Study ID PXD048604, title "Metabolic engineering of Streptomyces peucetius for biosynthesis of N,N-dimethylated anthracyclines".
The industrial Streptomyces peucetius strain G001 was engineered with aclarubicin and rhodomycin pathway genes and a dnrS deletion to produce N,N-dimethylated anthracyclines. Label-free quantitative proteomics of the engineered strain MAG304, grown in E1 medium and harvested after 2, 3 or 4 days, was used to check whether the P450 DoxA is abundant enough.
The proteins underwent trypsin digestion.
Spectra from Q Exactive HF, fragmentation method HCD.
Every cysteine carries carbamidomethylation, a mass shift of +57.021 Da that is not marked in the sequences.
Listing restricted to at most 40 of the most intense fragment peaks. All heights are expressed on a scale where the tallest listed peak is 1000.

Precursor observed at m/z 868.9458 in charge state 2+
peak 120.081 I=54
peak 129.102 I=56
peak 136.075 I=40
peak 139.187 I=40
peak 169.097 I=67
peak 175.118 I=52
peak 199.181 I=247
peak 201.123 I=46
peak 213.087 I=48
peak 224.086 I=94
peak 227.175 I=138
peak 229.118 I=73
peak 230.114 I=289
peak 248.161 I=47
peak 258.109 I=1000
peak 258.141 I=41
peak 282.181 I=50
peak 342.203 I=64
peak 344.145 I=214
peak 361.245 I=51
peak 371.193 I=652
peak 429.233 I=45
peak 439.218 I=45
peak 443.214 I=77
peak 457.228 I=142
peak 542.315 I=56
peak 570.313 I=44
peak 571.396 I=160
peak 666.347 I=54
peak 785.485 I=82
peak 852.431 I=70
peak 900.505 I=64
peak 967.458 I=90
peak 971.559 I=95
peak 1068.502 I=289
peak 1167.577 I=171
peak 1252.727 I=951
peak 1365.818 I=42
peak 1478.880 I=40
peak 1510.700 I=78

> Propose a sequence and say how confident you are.
- LLDDLVTDWSSMLTK [99%]

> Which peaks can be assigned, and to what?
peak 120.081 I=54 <?>
peak 129.102 I=56 <y1-H2O>
peak 136.075 I=40 <?>
peak 139.187 I=40 <?>
peak 169.097 I=67 <?>
peak 175.118 I=52 <?>
peak 199.181 I=247 <a2>
peak 201.123 I=46 <?>
peak 213.087 I=48 <?>
peak 224.086 I=94 <?>
peak 227.175 I=138 <b2>
peak 229.118 I=73 <?>
peak 230.114 I=289 <?>
peak 248.161 I=47 <y2>
peak 258.109 I=1000 <?>
peak 258.141 I=41 <?>
peak 282.181 I=50 <?>
peak 342.203 I=64 <b3>
peak 344.145 I=214 <internal-LDD>
peak 361.245 I=51 <y3>
peak 371.193 I=652 <?>
peak 429.233 I=45 <a4>
peak 439.218 I=45 <b4-H2O>
peak 443.214 I=77 <internal-DDLV>
peak 457.228 I=142 <b4>
peak 542.315 I=56 <a5>
peak 570.313 I=44 <b5>
peak 571.396 I=160 <?>
peak 666.347 I=54 <y6>
peak 785.485 I=82 <?>
peak 852.431 I=70 <y7>
peak 900.505 I=64 <?>
peak 967.458 I=90 <y8>
peak 971.559 I=95 <?>
peak 1068.502 I=289 <y9>
peak 1167.577 I=171 <y10>
peak 1252.727 I=951 <?>
peak 1365.818 I=42 <?>
peak 1478.880 I=40 <?>
peak 1510.700 I=78 <y13>

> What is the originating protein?
AG2 protein (OGH68_27095, A0ABY6IFQ6), residues 13 to 27.

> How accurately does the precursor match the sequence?
Compared with the calculated m/z (868.9424), the error amounts to +3.9 ppm.